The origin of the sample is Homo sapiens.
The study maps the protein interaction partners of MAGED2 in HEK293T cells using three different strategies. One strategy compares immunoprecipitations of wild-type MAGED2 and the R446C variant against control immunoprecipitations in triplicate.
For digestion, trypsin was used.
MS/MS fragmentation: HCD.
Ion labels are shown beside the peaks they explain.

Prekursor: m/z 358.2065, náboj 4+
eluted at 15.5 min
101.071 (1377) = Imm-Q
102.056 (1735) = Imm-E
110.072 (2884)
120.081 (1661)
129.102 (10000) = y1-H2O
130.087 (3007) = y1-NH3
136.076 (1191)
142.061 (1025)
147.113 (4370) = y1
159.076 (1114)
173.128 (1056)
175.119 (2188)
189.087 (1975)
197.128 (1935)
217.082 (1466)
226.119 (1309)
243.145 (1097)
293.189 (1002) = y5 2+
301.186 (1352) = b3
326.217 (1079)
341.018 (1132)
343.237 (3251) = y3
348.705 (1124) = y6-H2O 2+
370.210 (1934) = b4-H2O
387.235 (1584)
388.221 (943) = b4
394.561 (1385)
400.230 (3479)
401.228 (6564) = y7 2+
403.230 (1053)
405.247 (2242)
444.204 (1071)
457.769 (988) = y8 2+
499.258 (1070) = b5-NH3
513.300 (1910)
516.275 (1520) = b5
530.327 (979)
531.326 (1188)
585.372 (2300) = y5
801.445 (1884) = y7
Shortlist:
- KTASQLSENKPVK, secure
PTMs: none | Formula: C61H108N18O21 | Monoisotopic mass: 1428.7936 Da | Share of listed intensity explained: 55% | Stretches of unproven order: K1-A3, S7-E8, N9-K10, P11-V12